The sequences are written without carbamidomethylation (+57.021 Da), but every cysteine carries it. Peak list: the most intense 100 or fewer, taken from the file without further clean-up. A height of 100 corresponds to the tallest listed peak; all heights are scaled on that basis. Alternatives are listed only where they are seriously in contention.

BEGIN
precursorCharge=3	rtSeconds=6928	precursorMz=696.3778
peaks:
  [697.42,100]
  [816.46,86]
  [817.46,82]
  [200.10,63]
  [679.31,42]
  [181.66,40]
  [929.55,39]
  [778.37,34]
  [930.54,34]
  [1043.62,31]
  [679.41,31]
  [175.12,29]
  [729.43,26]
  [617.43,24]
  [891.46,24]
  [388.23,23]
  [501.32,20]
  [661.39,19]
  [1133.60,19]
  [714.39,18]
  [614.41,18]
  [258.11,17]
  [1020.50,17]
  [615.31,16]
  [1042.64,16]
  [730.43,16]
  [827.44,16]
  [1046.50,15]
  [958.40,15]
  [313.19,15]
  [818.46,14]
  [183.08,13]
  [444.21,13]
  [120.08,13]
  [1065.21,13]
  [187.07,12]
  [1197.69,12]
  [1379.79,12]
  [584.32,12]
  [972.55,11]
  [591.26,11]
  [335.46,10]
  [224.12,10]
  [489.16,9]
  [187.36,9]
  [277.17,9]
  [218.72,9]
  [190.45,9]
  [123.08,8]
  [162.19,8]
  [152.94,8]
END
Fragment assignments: 175.12 is y1; 388.23 is y3; 501.32 is y4; 614.41 is y5; 729.43 is y6; 816.46 is y7; 929.55 is y8; 1042.64 is y9; 200.10 is b2; 313.19 is b3; 183.08 is b2-NH3; 730.43 is y6 iso1; 817.46 is y7 iso1; 818.46 is y7 iso2; 930.54 is y8 iso1
Best candidate: AQIAASGLDAM(+15.99)LISDLINVR
How sure: secure
Other candidates: none
Formula: C89H155N25O30S
Calculated monoisotopic mass: 2086.1092 Da
Mass error: +1.1 ppm
Share of listed intensity explained: 42%
Backbone bonds with an ion: 10 of 19
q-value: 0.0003
Source protein: Probable cytoplasmic peptidase PepQ (pepQ, I6YDN6)
Position in protein: 12-31
Organism: Mycobacterium tuberculosis
Precursor neutral mass: 2086.112 Da
Residues the ladder does not order: A1-Q2, A4-M11, N18-V19

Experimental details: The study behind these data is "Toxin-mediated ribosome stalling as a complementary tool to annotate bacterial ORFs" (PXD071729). This sample is of Mycobacterium tuberculosis H37Rv origin. The protease used was trypsin. The spectra were recorded on Orbitrap Eclipse.